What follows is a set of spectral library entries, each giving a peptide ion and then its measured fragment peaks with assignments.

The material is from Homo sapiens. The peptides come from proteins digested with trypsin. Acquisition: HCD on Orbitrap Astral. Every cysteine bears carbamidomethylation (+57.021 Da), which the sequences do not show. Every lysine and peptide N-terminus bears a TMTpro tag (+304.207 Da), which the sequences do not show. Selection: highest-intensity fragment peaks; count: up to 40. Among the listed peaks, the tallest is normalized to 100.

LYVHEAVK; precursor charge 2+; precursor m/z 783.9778
    (581.360,100) (b2)
    (418.297,74) (b1)
    (680.428,64) (b3)
    (817.487,63) (b4)
    (887.523,62) (y5)
    (621.427,47) (y3)
    (946.532,43) (b5)
    (1405.812,39)
    (390.303,38) (a1)
    (1017.571,37) (b6)
    (451.318,33) (y1)
    (230.169,26)
    (789.494,25) (a4)
    (1149.657,22) (y7)
    (750.470,21) (y4)
    (773.746,21)
    (1116.634,20) (b7)
    (110.072,19) (imm. H)
    (1411.844,19)
    (550.391,18) (y2)
    (305.214,18) (tag ion)
    (233.184,17)
    (1412.830,13)
    (388.287,13)
    (1409.822,13)
    (918.535,12) (a5)
    (553.363,11) (a2)
    (1408.816,10)
    (1404.823,10)
    (179.170,10)
    (583.319,9)
    (774.967,9) (p-H2O^2+)
    (1406.688,9)
    (981.141,9)
    (860.452,8)
    (1262.744,8)
    (1009.000,8)
    (933.523,8)
    (660.358,8)
    (986.594,7) (y6)
Probability correct: 99%

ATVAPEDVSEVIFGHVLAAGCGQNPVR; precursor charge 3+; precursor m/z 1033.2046
    (647.402,100) (b4)
    (1142.571,72) (y11)
    (1029.486,60) (y10)
    (1435.724,47) (y14)
    (562.803,45)
    (663.866,43)
    (544.297,41)
    (342.128,40) (int PED)
    (747.911,37)
    (553.796,36)
    (1241.643,31) (y12)
    (958.452,29) (y9)
    (1378.698,28) (y13)
    (619.342,25)
    (110.070,23) (imm. H)
    (576.366,22) (b3)
    (1255.694,22)
    (1027.527,22) (p-NH3^3+)
    (654.864,21)
    (1035.061,21) (b17^2+)
    (1582.794,18) (y15)
    (1695.872,18) (y16)
    (1303.676,17) (b10)
    (978.517,17) (b16^2+)
    (1326.726,16)
    (964.521,16)
    (988.530,15) (b7)
    (804.454,15)
    (1402.742,15) (b11)
    (494.766,14)
    (521.284,14)
    (670.363,14) (y6)
    (928.984,14) (b15^2+)
    (1043.350,14)
    (376.249,14) (b1)
    (441.196,13) (int PEDV)
    (614.354,13)
    (477.770,13)
    (371.240,13) (y3)
    (477.299,12) (b2)
Probability correct: 99%

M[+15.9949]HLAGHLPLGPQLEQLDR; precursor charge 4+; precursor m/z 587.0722
    (773.428,100) (b4)
    (540.797,67) (b7^2+)
    (484.257,65) (b6^2+)
    (728.066,57)
    (828.615,56)
    (110.071,49) (imm. H)
    (470.259,43)
    (890.233,36)
    (1055.540,33) (y9)
    (658.606,33)
    (660.330,31) (y5)
    (620.842,29)
    (136.076,29)
    (268.164,29) (int PLG)
    (452.256,28) (b1)
    (739.375,27)
    (830.430,27)
    (175.118,27) (y1)
    (901.934,26)
    (351.697,26) (b3^2+)
    (323.172,24) (b6^3+)
    (678.758,23)
    (800.434,23)
    (797.605,22)
    (167.091,22)
    (901.478,22) (y7)
    (730.404,22)
    (172.110,22)
    (351.204,21)
    (658.428,20)
    (706.444,20)
    (281.159,20)
    (531.287,20) (y4)
    (803.438,20)
    (526.800,19)
    (631.408,18)
    (613.374,18)
    (758.910,17)
    (295.156,17) (b2^2+)
    (266.123,17) (int AGH)
Probability correct: 99%